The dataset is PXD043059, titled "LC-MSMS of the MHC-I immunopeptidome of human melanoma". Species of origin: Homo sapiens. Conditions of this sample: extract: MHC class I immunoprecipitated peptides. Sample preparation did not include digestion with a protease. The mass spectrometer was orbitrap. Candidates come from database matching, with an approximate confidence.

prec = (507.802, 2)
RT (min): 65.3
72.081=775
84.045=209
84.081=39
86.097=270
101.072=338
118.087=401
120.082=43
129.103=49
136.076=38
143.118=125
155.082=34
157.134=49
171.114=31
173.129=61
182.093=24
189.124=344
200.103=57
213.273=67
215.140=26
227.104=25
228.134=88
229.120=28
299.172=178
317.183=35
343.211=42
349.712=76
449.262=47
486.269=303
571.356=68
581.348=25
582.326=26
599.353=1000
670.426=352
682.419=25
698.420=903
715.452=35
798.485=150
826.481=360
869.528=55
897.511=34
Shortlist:
* RLSELVQAV, very high, 99%
Modified residues: none; Theoretical neutral mass: 1013.5869 Da; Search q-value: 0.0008; Species: Homo sapiens; Neutral mass: 1013.589 Da; Stretches of unproven order: R1-E4
What each peak is: 118.09 y1, 189.12 y2, 317.18 y3, 486.27 b4, 599.35 b5, 698.42 b6, 349.71 b6++, 826.48 b7, 897.51 b8, 449.26 b8++, 171.11 y2-H2O, 299.17 y3-H2O, 581.35 b5-H2O, 582.33 b5-NH3, 571.36 a5, 670.43 a6, 798.49 a7, 869.53 a8, 200.10 int(QA), 228.13 int(VQ), 72.08 imm V, 84.05 imm E-H2O, 86.10 imm L/I, 101.07 imm Q